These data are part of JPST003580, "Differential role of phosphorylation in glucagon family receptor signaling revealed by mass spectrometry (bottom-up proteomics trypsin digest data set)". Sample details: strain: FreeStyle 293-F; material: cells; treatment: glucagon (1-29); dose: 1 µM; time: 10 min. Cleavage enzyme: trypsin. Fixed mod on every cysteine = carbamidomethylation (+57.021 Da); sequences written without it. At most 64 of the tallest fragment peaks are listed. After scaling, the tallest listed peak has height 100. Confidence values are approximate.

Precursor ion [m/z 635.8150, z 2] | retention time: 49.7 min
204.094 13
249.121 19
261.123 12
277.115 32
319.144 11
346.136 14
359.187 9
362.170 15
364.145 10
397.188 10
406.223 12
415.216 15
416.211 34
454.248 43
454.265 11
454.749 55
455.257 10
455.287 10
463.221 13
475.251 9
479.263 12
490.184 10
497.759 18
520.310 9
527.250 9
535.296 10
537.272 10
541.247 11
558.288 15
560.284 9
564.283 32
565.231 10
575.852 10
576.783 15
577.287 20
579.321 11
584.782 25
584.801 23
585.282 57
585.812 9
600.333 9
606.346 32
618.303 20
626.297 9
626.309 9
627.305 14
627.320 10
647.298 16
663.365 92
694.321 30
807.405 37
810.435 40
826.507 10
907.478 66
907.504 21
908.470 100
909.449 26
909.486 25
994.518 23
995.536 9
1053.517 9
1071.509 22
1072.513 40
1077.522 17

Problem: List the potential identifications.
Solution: EFSPFGSITSAK
Match probability: 99%

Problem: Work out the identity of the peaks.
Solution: 663.365 y7; 907.478 y9; 454.248 y9^2+; 810.435 y8; 606.346 y6; 277.115 b2; 994.518 y10; 249.121 a2; 497.759 y10^2+; 346.136 b3-H2O; 627.305 prec-NH3^2+; 406.223 y4; 364.145 b3
Probable second peptide in the scan: TPYTIMFGPDK (2+, m/z 635.31): 362.170 b3; 416.211 y4; 694.321 y6; 807.405 y7; 1071.509 y9